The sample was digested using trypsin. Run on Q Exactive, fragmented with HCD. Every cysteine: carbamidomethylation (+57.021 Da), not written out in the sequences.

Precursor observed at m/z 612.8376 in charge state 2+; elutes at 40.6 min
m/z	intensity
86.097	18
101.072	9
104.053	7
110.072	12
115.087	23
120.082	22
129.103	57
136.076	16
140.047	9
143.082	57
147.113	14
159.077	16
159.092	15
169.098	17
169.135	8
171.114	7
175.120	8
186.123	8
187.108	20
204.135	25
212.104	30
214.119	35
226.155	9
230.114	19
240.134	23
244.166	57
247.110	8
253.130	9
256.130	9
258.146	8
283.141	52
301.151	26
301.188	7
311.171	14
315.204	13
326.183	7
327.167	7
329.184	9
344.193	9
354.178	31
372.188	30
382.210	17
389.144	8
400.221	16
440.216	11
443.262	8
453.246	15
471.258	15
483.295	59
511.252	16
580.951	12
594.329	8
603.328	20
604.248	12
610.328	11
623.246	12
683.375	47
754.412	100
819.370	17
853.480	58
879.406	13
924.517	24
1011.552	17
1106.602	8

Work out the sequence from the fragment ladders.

Converting the precursor at m/z 612.8376 (2+) to neutral mass gives 1223.661 Da.

We read the y series from the C-terminus, starting from water plus a proton (19.018):
y1 147.113: +128.095 = K
y2 244.166: +97.053 = P
y3 315.204: +71.038 = A
y5 483.295: +168.091 = a gap that could be A + P
y7 683.375: +200.080 = a gap that could be A + E
y8 754.412: +71.037 = A
y9 853.480: +99.068 = V
y10 924.517: +71.037 = A
y11 1011.552: +87.035 = S
Step from the final y ion to the whole peptide (MH+): 213.12 = a gap that could be G + R, or N + V

b ladder as read from the N-terminus, with a proton (1.007) as the base:
b2 143.082: +142.075 = a mass that would fit A + A
b3 214.119: +71.037 = A
b4 301.151: +87.032 = S
b5 372.188: +71.037 = A
b6 471.258: +99.070 = V

These steps get as far as [142.075 Da]ASAVA[200.080 Da][168.091 Da]APK, leaving the gaps open.

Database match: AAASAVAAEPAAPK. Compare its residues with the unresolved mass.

Gap 142.075 -> AA (142.074)
Gap 200.080 -> AE (200.080)
Gap 168.091 -> PA (168.090)
Whole peptide: calculated 1223.651 Da, measured 1223.661.

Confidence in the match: almost certain, 99%
Annotation: {"754.41": "y8", "483.30": "y5", "853.48": "y9", "129.10": "y1-H2O", "143.08": "b2", "244.17": "y2", "283.14": "b4-H2O", "683.38": "y7", "214.12": "b3", "354.18": "b5-H2O", "372.19": "b5", "212.10": "internal AAS-H2O", "301.15": "b4", "924.52": "y10", "240.13": "internal PAA", "115.09": "a2", "230.11": "internal AAS", "169.10": "internal PA", "1011.55": "y11", "159.08": "internal AS", "453.25": "b6-H2O", "471.26": "b6", "147.11": "y1", "315.20": "y3", "329.18": "internal ASAV", "344.19": "a5", "226.16": "y2-H2O", "186.12": "a3", "258.15": "internal SAV", "594.33": "y6-H2O", "443.26": "a6", "171.11": "internal AV"}